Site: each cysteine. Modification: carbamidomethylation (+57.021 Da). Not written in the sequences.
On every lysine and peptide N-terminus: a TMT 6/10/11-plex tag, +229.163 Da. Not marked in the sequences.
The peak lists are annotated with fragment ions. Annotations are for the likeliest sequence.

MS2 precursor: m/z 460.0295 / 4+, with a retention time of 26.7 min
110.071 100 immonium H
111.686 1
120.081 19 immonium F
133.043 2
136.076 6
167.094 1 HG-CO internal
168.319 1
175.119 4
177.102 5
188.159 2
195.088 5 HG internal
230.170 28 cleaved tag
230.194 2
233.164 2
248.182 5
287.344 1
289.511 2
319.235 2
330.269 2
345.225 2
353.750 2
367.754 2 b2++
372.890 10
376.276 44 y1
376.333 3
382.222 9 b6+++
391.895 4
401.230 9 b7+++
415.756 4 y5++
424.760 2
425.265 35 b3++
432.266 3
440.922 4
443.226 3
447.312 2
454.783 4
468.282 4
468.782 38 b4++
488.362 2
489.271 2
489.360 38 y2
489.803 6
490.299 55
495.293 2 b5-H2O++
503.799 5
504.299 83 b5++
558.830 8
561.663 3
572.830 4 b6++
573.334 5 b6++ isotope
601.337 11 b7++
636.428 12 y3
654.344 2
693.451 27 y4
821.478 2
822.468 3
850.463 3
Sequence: FKDSAHGFLK, probability 99%
PTMs: only the fixed ones | Theoretical neutral mass: 1836.0866 Da | Protein match: Serotransferrin (TF, P02787) | Species: Homo sapiens | Neutral mass: 1836.089 Da

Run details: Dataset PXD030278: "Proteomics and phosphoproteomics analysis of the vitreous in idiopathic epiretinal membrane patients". The material is from Homo sapiens. Recorded for this sample: material: vitreous humor. Proteins were subjected to digestion with trypsin. MS/MS on Orbitrap Exploris 480, fragmentation by HCD.